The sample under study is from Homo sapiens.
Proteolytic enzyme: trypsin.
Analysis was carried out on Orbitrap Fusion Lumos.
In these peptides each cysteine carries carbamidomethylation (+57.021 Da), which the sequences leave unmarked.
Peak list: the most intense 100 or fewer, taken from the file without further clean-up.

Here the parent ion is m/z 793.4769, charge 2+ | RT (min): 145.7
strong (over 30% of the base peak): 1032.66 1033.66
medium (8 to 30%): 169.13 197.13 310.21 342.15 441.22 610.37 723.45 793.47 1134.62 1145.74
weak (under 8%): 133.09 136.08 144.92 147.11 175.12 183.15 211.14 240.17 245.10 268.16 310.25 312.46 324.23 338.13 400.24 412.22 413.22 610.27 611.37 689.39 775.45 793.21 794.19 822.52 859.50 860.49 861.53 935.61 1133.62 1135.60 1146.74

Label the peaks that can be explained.
175.12 -> y1 +R, 610.37 -> y5, 723.45 -> y6 +L, 822.52 -> y7 +V, 935.61 -> y8 +L, 1032.66 -> y9 +P, 1145.74 -> y10 +L, 245.10 -> b2 +(+42.01)-MA, 342.15 -> b3 +P, 441.22 -> b4 +V, 413.22 -> a4, 169.13 -> int PV-CO, 183.15 -> int LP-CO, 197.13 -> int PV, 211.14 -> int LP, 268.16 -> int APV, 310.21 -> int PVL, 324.23 -> int LPL, 611.37 -> y5+i, 1033.66 -> y9+i, 1146.74 -> y10+i

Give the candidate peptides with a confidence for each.
1. (+42.01)-MAPVLPLVLPLQPR - 99%

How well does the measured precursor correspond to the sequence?
The calculated value is m/z 793.4786, and the resulting error is -2.1 ppm.

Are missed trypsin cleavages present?
No missed sites.

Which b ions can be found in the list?
b2, b3 and b4.